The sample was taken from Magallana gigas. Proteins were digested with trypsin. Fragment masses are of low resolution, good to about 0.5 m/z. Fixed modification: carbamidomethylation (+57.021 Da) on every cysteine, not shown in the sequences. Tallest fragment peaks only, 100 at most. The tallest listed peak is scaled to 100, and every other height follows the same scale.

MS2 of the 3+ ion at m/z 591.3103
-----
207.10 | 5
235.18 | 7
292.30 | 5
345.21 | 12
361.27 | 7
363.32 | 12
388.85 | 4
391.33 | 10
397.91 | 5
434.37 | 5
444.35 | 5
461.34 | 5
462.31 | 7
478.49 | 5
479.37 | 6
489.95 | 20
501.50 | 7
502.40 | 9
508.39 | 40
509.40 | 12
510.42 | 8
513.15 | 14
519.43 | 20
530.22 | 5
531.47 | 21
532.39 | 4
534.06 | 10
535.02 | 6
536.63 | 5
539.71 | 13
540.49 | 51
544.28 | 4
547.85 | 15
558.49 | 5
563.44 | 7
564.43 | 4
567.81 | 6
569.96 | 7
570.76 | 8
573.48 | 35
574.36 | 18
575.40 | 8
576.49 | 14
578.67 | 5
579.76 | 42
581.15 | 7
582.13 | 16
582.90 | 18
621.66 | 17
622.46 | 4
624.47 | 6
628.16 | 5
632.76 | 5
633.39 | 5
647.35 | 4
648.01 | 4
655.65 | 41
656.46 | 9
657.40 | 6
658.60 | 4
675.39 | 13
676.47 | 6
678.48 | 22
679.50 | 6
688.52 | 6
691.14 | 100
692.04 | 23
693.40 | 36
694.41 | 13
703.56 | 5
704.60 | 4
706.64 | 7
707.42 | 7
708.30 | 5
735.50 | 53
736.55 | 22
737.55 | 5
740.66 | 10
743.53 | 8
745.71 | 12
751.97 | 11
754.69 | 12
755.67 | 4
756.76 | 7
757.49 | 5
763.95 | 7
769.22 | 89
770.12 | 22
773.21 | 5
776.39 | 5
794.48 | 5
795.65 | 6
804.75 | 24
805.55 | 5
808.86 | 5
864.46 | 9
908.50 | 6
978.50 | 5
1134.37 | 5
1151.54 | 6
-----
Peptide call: YTTLDVTNEGGIFTIK
ID confidence: 99%
Alternative assignments: n/a
Calculated mass: 1770.9040 Da; Error: +2.9 ppm; Explained intensity: 35%; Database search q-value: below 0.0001; Stretches of unproven order: Y1-T2, T3-L4, D5-V6, T14-K16
Annotation:
mz,ion
361.27,y3
461.34,b4-H2O
479.37,b4
489.95,y9++
508.39,y4
509.40,y4 isotope
519.43,b9++
531.47,y10-H2O++
540.49,y10++
547.85,b10++
576.49,b11++
647.35,y12++
675.39,b6-H2O
676.47,b6-H2O isotope
678.48,y6
679.50,y6 isotope
693.40,b6
694.41,b6 isotope
735.50,y7
736.55,y7 isotope
754.69,y14++
794.48,b7
804.75,b15-H2O++ or y15++
864.46,y8
908.50,b8
978.50,y9
1151.54,b11